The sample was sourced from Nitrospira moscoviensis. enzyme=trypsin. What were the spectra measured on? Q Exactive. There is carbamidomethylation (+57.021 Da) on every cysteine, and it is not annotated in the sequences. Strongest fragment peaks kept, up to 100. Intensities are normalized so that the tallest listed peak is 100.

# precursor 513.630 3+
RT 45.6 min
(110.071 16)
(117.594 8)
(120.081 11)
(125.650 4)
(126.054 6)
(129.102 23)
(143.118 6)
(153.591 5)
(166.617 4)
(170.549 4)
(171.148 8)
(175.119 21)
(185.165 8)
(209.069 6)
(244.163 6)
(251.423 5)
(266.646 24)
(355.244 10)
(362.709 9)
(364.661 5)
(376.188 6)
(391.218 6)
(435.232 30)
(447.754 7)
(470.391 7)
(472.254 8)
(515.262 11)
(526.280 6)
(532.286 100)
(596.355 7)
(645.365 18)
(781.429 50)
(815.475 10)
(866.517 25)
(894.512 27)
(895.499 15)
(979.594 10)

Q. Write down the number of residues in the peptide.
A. Length: 14 residues.

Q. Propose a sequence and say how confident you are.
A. VVRPSGQGLLPPYR
ID confidence: near certain, 99%
Runners-up: n/a

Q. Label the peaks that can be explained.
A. 171.148: a2 | 175.119: y1 | 266.646: y4++ | 355.244: b3 | 362.709: b7++ | 391.218: b8++ | 435.232: y3 | 515.262: y4-NH3 | 532.286: y4 | 596.355: b6 | 645.365: y5 | 781.429: b8 | 815.475: y7 | 866.517: a9 | 894.512: b9